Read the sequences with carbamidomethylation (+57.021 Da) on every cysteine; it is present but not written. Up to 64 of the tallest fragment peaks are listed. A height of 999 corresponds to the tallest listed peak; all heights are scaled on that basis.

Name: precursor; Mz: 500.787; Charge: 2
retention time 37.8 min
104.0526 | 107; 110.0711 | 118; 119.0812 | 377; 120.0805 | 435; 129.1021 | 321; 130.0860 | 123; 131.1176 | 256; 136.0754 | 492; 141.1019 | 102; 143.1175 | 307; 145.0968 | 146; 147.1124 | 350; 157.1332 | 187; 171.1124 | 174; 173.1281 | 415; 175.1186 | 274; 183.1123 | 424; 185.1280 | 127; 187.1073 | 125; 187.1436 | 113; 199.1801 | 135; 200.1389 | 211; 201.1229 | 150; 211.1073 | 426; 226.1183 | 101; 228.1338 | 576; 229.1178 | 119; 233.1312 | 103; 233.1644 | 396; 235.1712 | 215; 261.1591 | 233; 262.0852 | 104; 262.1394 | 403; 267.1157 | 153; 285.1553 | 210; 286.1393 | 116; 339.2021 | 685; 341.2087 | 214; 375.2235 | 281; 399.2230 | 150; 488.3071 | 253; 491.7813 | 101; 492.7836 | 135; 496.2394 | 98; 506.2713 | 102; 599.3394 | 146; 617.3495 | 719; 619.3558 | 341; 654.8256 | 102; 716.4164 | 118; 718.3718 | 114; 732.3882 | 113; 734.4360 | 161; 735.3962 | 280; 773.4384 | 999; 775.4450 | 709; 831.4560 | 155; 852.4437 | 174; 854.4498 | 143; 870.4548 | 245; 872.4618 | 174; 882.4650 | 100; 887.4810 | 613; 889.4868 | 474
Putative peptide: LNGVELLDK [99%]
Mods: none | Theoretical neutral mass: 999.5601 Da | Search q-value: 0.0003 | From protein: LPS-assembly lipoprotein LptE (lptE, Q8XBN9) | Neutral mass: 999.559 Da | Residues whose order the peaks leave open: none
Marked peaks:
y7: 773.4384
y5: 617.3495
y8: 887.4810
b2: 228.1338
b2-NH3: 211.1073
y2: 262.1394
y1: 147.1124
y1-H2O: 129.1021
y3: 375.2235
y4: 488.3071
y8-NH3: 870.4548
a2: 200.1389
b3: 285.1553
int GVEL: 399.2230
y5-H2O: 599.3394
y1-NH3: 130.0860
y6: 716.4164
int GVE: 286.1393
prec-H2O++: 491.7813
b5-NH3: 496.2394

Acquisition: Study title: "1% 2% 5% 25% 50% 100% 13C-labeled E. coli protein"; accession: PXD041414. organism=Escherichia coli. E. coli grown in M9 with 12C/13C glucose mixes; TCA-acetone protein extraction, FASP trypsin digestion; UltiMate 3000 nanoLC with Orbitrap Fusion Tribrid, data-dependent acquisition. Recorded for this sample: material: cells; medium: M9 minimal medium with glucose; extract: TCA-acetone protein extract, FASP tryptic digest; treatment: 13C-glucose labelling; dose: 5% 13C atom abundance. The peptides come from proteins digested with trypsin. The peptide ions were fragmented by HCD; the mass spectrometer was Orbitrap Fusion.